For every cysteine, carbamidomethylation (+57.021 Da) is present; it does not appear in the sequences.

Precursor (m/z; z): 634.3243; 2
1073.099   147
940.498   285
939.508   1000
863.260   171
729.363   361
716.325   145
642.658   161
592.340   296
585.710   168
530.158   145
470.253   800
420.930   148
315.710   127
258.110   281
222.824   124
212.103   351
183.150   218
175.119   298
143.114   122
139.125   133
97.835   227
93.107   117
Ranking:
#1 EAGAPLSATSHAR - fairly high
Modified residues: none; Molecular formula: C52H86N18O19; Monoisotopic mass: 1266.6317 Da; Mass error: +1.9 ppm; Precursor neutral mass: 1266.634 Da; Order not shown by the fragments: E1-G3, P5-L6, S7-T9, S10-A12
Fragment assignments: y1 175.119, y4 470.253, y7 729.363, y9 939.508, b3 258.110

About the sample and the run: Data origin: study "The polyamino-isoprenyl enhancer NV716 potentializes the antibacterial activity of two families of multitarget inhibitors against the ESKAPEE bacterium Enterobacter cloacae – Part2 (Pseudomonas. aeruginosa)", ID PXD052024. Origin (species): Pseudomonas aeruginosa BWHPSA046. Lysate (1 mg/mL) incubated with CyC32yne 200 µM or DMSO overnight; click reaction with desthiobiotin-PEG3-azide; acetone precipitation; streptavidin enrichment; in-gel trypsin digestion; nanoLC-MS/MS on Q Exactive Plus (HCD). The sample: strain: PAO1; material: total cell lysate; extract: streptavidin enrichment of desthiobiotin-clicked proteins. The protein sample was treated with trypsin for digestion. Instrument | Q Exactive Plus. Multiply charged fragments may be listed at their singly charged m/z, since the data were charge-deconvoluted.